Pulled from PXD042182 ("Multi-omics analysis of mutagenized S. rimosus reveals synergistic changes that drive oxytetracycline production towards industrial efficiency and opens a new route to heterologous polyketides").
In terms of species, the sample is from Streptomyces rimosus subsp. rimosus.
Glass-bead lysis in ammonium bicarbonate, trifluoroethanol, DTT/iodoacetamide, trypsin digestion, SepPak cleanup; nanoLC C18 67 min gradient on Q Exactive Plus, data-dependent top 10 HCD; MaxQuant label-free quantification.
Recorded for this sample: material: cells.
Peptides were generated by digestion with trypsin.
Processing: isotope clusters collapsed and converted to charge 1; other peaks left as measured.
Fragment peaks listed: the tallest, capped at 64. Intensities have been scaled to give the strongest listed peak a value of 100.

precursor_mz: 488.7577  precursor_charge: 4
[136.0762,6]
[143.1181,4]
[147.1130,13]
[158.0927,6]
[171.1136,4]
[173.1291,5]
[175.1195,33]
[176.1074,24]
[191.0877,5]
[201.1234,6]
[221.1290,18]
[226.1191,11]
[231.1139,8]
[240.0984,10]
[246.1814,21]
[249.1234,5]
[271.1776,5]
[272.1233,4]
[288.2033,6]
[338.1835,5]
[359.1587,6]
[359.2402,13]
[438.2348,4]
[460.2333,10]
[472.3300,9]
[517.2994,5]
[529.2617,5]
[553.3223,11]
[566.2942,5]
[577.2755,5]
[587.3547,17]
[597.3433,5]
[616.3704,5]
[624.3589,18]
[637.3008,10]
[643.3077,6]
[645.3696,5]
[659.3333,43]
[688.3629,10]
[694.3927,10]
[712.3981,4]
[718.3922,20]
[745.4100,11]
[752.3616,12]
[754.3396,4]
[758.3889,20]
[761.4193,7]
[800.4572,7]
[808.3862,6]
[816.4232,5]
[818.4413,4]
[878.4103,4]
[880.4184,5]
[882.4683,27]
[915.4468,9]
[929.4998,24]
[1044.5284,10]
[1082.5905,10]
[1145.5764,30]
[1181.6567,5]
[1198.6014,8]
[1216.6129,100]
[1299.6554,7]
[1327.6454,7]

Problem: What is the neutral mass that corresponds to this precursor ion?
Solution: 1951.002 Da [(m/z − 1.00728) × 4].

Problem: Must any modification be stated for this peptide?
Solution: None to report.

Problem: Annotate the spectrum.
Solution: 147.1130: y1 +K | 246.1814: y2 +V | 517.2994: y5 +VGD | 616.3704: y6 +V | 745.4100: y7 +E | 882.4683: y8 +H | 1082.5905: y10 +TV | 1181.6567: y11 +V | 359.1587: b3 +DKD | 529.2617: b5 +VA | 643.3077: b6 +N | 226.1191: b2-H2O | 754.3396: b7-NH3

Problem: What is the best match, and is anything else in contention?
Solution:
1) DKDVANQVTVHEVVGDVK: 99%

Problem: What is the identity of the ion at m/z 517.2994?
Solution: It is y5 at m/z 517.2994: the last 5 residues (VGDVK), charge 1+.

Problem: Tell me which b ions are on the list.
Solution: b3, b5 and b6.